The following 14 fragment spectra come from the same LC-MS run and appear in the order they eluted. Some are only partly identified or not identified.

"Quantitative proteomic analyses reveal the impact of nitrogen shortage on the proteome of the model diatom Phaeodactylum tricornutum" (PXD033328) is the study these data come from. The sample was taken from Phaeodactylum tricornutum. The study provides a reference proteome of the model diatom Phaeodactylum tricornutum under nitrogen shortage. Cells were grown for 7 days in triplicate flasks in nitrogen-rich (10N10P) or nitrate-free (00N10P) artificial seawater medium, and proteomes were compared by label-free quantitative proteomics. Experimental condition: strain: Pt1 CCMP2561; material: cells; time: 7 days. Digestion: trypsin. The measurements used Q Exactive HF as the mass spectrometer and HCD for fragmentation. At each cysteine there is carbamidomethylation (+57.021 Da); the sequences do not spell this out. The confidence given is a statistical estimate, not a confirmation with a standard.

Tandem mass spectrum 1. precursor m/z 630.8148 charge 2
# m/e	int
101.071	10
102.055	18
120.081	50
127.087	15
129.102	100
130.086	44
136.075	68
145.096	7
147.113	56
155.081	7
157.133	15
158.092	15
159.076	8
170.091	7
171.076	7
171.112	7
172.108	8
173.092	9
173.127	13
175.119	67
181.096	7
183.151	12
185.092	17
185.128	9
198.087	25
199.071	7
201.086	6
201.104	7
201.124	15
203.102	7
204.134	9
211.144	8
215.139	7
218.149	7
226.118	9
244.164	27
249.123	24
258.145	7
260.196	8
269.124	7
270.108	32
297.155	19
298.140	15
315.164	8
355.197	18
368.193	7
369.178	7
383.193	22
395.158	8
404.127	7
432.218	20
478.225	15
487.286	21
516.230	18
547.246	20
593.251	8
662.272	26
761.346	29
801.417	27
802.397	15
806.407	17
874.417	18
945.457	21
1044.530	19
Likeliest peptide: QSVALVDDAADR picked at isotope +1 (confidence 99%)
Modified residues: none | Molecular formula: C51H86N16O21 | Precursor neutral mass: 1259.615 Da (M+1 peak)
Labelled peaks: y1 175.119, y4 432.218, y5 547.246, y6 662.272, y7 761.346, y8 874.417, y9 945.457, y10 1044.530, b3 315.164, y1-NH3 158.092, b2-H2O 198.087, b2-NH3 199.071, b3-H2O 297.155, b3-NH3 298.140, b4-H2O 368.193, b4-NH3 369.178, a1 101.071, int SVA 258.145

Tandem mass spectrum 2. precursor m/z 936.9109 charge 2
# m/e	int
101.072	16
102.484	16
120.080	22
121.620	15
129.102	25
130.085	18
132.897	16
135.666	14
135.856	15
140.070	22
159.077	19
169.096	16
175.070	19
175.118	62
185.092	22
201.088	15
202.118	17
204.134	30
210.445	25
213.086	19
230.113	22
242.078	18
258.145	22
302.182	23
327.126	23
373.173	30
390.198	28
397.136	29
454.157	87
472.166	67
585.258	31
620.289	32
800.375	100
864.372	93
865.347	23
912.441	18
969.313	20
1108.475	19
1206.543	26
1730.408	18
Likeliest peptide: QTDSGLVFCPM[Oxidation]TEGEGK picked at isotope +1 (confidence 90%)
Modified residues: oxidation on M11 | Molecular formula: C77H122N20O30S2 | Precursor neutral mass: 1871.807 Da (M+1 peak)
Labelled peaks: y2 204.134, y4 390.198, y6 620.289, y8 864.372, b2 230.113, y1-H2O 129.102, y1-NH3 130.085, y4-NH3 373.173, y8-CH4SO 800.375, y11-CH4SO 1206.543, b2-NH3 213.086, b3-H2O 327.126, b5-NH3 472.166, a1 101.072, a2 202.118, int SGL 258.145, imm F 120.080

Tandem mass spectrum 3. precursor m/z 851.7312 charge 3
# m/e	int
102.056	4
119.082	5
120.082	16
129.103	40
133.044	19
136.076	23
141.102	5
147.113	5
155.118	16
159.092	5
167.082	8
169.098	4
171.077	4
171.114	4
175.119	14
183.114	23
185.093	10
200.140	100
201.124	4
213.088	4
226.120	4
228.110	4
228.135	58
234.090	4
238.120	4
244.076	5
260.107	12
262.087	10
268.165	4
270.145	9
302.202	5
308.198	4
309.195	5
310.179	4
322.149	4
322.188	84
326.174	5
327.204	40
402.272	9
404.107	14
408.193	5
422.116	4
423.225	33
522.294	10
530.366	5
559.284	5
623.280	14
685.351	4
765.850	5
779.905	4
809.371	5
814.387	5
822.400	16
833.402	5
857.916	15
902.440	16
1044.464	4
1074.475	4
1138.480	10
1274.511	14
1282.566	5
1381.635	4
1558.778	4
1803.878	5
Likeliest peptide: NLVCTCPPLDVYEDDDDKKLAA picked at isotope +2 (confidence 90%)
Modified residues: only the fixed ones | Molecular formula: C108H171N27O40S2 | Precursor neutral mass: 2552.172 Da (M+2 peak)
Labelled peaks: y4 402.272, y5 530.366, y11 1282.566, y12 1381.635, y16 1803.878, y16(2+) 902.440, b2 228.135, b3 327.204, b3-H2O 309.195, b3-NH3 310.179, a2 200.140, int PPL 308.198, int PLD 326.174, int CTC-H2O 404.107, int CTC 422.116, int PPLD 423.225, int PPLDV 522.294, int PPLDVY 685.351, imm E 102.056, imm C(cam) 133.044, imm Y 136.076

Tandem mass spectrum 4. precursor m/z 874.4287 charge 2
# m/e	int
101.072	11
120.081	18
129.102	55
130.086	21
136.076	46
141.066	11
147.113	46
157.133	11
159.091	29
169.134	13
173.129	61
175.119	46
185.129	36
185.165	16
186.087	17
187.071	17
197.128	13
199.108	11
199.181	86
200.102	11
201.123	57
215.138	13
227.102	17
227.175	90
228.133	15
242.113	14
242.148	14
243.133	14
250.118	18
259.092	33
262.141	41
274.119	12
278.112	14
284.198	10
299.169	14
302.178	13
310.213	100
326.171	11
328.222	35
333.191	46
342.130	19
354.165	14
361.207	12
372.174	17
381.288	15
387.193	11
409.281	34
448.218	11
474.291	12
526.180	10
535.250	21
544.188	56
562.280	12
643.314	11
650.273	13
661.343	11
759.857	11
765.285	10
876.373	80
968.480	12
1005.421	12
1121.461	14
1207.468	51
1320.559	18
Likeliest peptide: LITVLSDEPEDSDWK picked at isotope +1 (confidence 99%)
Modified residues: none | Molecular formula: C77H119N17O29 | Precursor neutral mass: 1746.843 Da (M+1 peak)
Labelled peaks: y1 147.113, y2 333.191, y3 448.218, y4 535.250, y5 650.273, y7 876.373, y8 1005.421, y10 1207.468, y11 1320.559, b2 227.175, b3 328.222, y1-H2O 129.102, y1-NH3 130.086, b3-H2O 310.213, b4-H2O 409.281, a2 199.181, int TV-CO 173.129, int IT-H2O 197.128, int EP-CO 199.108, int TV 201.123, int IT 215.138, int EP 227.102, int DEP 342.130, int PEDSD 544.188, imm W 159.091

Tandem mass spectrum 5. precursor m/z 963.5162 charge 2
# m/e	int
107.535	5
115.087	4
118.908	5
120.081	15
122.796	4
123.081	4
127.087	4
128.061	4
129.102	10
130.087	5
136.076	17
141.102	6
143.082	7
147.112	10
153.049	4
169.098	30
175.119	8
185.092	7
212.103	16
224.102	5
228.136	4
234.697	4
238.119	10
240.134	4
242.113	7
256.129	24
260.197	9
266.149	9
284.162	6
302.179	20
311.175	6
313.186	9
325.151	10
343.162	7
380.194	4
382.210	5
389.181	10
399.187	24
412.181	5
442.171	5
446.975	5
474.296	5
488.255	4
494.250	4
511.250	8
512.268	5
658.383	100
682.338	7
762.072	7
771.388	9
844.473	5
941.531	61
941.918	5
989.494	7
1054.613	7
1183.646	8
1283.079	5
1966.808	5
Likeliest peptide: AAAPASSSVELPSVPSVDLK picked at isotope +1 (confidence 98%)
Modified residues: none | Molecular formula: C84H141N21O30 | Precursor neutral mass: 1925.018 Da (M+1 peak)
Labelled peaks: y1 147.112, y2 260.197, y4 474.296, y6 658.383, y8 844.473, y9 941.531, y10 1054.613, y11 1183.646, b2 143.082, b4 311.175, b5 382.210, y1-H2O 129.102, y1-NH3 130.087, a2 115.087, int PAS-H2O 238.119, int AAP 240.134, int PAS 256.129, int PSV-H2O 266.149, int PSV 284.162, int PASS 343.162, int PSVD 399.187

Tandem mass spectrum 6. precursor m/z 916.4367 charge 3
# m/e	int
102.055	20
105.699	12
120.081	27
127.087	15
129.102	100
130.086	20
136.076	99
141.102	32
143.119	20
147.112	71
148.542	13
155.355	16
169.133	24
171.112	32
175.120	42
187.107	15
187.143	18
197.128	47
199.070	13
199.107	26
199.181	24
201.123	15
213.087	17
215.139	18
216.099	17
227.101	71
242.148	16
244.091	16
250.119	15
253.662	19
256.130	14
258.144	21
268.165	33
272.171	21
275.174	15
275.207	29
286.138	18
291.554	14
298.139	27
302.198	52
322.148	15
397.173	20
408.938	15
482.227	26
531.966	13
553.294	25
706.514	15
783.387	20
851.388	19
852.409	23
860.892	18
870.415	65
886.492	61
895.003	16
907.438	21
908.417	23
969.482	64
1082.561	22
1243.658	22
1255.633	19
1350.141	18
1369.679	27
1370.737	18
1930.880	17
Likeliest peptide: VGLDDVYEGNSEVDATIVSTEYDKK picked at isotope +1 (confidence 85%)
Modified residues: none | Molecular formula: C118H184N28O47 | Precursor neutral mass: 2746.288 Da (M+1 peak)
Labelled peaks: y1 147.112, y2 275.207, y4 553.294, y6 783.387, y7 870.415, y8 969.482, y9 1082.561, y12 1369.679, y1-NH3 130.086, y3-NH3(2+) 187.107, y7-H2O 852.409, b5-H2O 482.227, a2 129.102, int GLD 286.138, imm E 102.055, imm Y 136.076

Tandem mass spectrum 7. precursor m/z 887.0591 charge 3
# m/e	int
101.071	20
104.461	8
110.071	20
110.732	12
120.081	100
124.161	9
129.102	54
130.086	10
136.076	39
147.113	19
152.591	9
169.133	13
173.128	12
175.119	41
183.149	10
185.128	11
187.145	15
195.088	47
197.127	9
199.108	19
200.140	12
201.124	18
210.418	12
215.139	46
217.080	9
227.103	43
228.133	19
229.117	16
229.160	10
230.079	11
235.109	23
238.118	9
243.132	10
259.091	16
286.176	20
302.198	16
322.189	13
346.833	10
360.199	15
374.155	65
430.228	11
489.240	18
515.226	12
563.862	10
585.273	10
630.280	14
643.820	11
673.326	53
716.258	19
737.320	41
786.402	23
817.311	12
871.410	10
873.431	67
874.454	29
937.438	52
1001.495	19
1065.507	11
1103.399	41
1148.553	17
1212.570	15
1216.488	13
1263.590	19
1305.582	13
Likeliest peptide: GHYDDQTGDNLLDFQSLTM[Oxidation]ENAR picked at isotope +3 (confidence 99%)
Modified residues: oxidation on M19 | Molecular formula: C110H166N32O43S | Precursor neutral mass: 2658.155 Da (M+3 peak)
Labelled peaks: y1 175.119, y3 360.199, y4 489.240, y6 737.320, y8 937.438, y9 1065.507, y10 1212.570, b2 195.088, b6 716.258, b7 817.311, b10 1103.399, b11 1216.488, y6-CH4SO 673.326, y9-CH4SO 1001.495, y11-CH4SO 1263.590, int QSLT 430.228, imm Q 101.071, imm H 110.071, imm F 120.081, imm Y 136.076

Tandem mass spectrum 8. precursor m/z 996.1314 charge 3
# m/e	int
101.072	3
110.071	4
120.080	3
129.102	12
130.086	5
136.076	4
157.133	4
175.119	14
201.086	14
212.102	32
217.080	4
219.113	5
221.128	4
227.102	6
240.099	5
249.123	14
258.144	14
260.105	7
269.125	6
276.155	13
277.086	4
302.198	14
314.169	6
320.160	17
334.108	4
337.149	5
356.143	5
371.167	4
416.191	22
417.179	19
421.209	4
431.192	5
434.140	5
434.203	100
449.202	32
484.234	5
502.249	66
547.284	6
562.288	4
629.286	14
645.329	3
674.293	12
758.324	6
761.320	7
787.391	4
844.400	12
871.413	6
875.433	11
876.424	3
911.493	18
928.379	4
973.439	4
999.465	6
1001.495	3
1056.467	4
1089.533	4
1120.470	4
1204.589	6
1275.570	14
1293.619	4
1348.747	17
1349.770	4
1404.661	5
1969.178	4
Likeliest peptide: EPVLSHTELTDAEEQAIM[Oxidation]EGLGDPEEK picked at isotope +3 (confidence 90%)
Modified residues: oxidation on M18 | Molecular formula: C125H199N31O51S | Precursor neutral mass: 2985.372 Da (M+3 peak)
Labelled peaks: y2 276.155, y4 502.249, y6 674.293, y7 787.391, y8 844.400, y9 973.439, y10 1120.470, b2 227.102, b12 1293.619, y1-H2O 129.102, y1-NH3 130.086, y2-H2O 258.144, y4-H2O 484.234, b6-H2O 645.329, b8-H2O 875.433, b10-H2O 1089.533, b11-H2O 1204.589, b13-H2O 1404.661, int M[Oxidation]EG 334.108, int PEE 356.143, imm Q 101.072, imm H 110.071

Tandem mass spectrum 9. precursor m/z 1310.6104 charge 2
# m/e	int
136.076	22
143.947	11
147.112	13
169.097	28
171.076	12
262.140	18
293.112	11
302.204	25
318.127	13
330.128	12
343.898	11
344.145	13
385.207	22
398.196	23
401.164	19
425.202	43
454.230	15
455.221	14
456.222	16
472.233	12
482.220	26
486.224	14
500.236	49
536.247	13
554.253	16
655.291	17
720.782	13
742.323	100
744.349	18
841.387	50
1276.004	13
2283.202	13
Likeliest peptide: VGLDDVYEGNSEVDATIVSTEYDK picked at isotope +2 (confidence 90%)
Modified residues: none | Molecular formula: C112H172N26O46 | Precursor neutral mass: 2619.206 Da (M+2 peak)
Labelled peaks: y1 147.112, y2 262.140, y3 425.202, y5 655.291, y6 742.323, y7 841.387, b4 385.207, b5 500.236, b5-H2O 482.220, b7-H2O 744.349, int YE 293.112, int STE 318.127, int DDV 330.128, int LDD 344.145, int GLDD 401.164, imm Y 136.076

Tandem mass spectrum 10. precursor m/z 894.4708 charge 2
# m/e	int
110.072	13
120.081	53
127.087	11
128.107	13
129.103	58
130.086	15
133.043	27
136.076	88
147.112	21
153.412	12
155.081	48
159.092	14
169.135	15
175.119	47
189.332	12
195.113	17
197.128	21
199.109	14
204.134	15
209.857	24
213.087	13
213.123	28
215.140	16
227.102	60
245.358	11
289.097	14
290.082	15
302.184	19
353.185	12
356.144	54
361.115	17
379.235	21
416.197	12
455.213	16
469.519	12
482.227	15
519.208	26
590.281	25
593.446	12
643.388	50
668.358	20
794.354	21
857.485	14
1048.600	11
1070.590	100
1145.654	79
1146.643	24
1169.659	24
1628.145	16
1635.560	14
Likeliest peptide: VPEEYVGGVVDLLNQR picked at isotope +1 (confidence 90%)
Modified residues: none | Molecular formula: C79H127N21O26 | Precursor neutral mass: 1786.927 Da (M+1 peak)
Labelled peaks: y1 175.119, y5 643.388, y7 857.485, y10 1070.590, y11 1169.659, b2 197.128, b4 455.213, a2 169.135, int PEE 356.144, int PEEY 519.208, imm Y 136.076

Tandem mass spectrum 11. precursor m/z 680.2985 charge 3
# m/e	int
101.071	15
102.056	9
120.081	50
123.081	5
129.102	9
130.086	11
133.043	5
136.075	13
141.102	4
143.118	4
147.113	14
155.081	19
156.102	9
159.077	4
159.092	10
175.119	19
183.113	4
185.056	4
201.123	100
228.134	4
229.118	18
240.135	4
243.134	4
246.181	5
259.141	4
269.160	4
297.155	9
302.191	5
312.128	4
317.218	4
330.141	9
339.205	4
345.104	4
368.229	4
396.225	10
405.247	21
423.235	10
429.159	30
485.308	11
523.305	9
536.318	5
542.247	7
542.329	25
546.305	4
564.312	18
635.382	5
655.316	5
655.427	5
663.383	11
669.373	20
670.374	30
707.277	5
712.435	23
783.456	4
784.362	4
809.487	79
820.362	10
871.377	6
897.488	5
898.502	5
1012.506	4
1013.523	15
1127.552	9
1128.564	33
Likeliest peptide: DACAEAVVQCLINEECR picked at isotope +2 (confidence 40%)
Precursor neutral mass: 2037.874 Da (M+2 peak)
Labelled peaks: y1 175.119, y5 707.277, y6 820.362, a2 159.077, imm Q 101.071, imm E 102.056, imm C(cam) 133.043

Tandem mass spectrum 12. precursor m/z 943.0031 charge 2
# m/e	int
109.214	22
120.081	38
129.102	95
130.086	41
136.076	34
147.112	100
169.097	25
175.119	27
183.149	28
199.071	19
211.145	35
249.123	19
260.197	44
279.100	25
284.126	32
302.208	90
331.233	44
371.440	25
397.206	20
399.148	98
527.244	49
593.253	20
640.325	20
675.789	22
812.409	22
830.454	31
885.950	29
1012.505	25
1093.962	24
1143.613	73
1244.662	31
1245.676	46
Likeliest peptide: IPADDKTALEAAIEDAIK picked at isotope +1 (confidence 99%)
Modified residues: none | Molecular formula: C82H138N20O30 | Precursor neutral mass: 1883.992 Da (M+1 peak)
Labelled peaks: y1 147.112, y2 260.197, y3 331.233, y8 830.454, y11 1143.613, y12 1244.662, y17(2+) 885.950, b2 211.145, b4 397.206, b6 640.325, b8 812.409, y1-H2O 129.102, y1-NH3 130.086, a2 183.149, int PA 169.097, int PADD 399.148, int PADDK 527.244, y12 isotope 1245.676

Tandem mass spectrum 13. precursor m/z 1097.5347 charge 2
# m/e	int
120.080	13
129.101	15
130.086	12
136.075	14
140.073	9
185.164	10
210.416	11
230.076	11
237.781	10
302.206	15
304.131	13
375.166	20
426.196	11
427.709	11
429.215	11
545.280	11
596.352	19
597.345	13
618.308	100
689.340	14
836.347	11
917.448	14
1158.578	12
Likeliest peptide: VAGM[Oxidation]VFDDALGAIVEAPGDTTK picked at isotope +1 (confidence 60%)
Precursor neutral mass: 2193.055 Da (M+1 peak)
Labelled peaks: y6 618.308, y7 689.340, y9 917.448, y12 1158.578, b4 375.166, y1-H2O 129.101, y1-NH3 130.086, int GM[Oxidation]V 304.131, imm F 120.080

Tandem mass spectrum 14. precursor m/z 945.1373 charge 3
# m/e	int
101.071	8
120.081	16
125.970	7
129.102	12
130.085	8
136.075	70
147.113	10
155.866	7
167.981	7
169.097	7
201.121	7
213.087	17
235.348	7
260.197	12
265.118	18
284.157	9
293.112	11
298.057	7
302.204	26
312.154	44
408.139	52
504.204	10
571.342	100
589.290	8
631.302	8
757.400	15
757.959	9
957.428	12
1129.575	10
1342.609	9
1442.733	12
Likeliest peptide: YEDLLISDRPDVSEAMQLADPDVIK picked at isotope +1 (confidence 90%)
Modified residues: none | Molecular formula: C123H198N30O44S | Precursor neutral mass: 2832.390 Da (M+1 peak)
Labelled peaks: y1 147.113, y2 260.197, y5 571.342, y7 757.400, y10 1129.575, b2 293.112, b3 408.139, y1-H2O 129.102, y1-NH3 130.085, a2 265.118, int IS 201.121, int PD 213.087, int PDV 312.154, imm Q 101.071, imm Y 136.075